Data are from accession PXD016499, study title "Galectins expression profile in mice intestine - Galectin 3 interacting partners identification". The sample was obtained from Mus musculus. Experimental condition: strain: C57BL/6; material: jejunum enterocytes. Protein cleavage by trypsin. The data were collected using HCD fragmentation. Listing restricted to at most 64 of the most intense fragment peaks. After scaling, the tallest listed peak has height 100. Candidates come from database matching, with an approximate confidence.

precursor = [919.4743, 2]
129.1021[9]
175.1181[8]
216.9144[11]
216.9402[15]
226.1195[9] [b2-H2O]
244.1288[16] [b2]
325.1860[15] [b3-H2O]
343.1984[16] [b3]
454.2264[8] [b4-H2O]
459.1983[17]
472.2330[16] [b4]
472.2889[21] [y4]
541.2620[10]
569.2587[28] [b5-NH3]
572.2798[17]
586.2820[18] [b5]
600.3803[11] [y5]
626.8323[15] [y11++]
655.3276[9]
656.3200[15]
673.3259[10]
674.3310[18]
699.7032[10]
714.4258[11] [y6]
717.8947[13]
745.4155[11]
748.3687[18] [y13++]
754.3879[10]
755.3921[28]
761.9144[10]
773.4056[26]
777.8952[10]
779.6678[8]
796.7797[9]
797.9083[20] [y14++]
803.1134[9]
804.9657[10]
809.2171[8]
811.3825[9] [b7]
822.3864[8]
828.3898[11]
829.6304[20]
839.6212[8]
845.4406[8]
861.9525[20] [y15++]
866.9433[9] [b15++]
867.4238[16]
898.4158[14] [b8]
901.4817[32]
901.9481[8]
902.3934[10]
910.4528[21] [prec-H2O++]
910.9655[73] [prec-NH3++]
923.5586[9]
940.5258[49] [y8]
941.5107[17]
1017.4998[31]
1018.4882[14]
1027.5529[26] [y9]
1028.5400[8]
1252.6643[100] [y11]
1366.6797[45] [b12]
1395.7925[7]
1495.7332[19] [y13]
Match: DKVENPQSPENKPLRS, 0.99
Modifications: none
Chemical formula: C77H128N24O28
Intensity explained: 54%
Bonds covered: 11 of 15
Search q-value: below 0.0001
From protein: Cadherin-17 (Cdh17, Q9R100)
Position in protein: 812-827
Neutral mass: 1836.934 Da
Stretches of unproven order: P6-Q7, P9-E10, P13-R15